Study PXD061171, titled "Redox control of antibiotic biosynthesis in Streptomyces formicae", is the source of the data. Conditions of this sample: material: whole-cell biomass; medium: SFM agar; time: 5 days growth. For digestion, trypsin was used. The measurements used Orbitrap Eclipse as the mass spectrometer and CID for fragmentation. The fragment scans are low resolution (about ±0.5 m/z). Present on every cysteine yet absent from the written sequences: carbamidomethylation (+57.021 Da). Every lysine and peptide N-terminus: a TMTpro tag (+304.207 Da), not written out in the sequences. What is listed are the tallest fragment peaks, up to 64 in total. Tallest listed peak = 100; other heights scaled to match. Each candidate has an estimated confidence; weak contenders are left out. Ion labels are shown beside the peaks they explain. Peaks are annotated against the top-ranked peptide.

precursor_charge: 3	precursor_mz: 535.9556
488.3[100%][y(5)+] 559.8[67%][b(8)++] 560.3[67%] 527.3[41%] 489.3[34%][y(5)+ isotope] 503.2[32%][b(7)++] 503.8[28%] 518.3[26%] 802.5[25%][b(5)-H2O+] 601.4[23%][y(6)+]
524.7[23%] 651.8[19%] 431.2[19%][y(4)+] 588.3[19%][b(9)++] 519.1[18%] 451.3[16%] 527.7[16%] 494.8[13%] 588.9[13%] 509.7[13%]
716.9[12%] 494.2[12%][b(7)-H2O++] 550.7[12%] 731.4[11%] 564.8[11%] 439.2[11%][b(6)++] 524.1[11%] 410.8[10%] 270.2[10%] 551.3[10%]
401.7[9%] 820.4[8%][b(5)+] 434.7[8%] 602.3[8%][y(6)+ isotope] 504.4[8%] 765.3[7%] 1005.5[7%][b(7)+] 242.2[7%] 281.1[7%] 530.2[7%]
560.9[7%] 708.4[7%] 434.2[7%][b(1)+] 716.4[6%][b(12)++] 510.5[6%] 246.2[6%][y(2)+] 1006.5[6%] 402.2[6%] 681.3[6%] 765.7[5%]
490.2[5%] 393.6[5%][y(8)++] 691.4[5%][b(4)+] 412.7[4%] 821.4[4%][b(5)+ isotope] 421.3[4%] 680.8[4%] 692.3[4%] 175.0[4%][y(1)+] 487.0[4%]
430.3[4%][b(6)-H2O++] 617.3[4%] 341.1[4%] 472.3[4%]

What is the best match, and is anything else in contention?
{"EVGTEGQLGGQAR": 0.99}

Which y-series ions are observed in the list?
y1, y2, y4, y5, y6 and y8.

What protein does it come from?
Circadian input-output histidine kinase CikA (KY5_5876, A0A291QHD3), residues 839 to 851.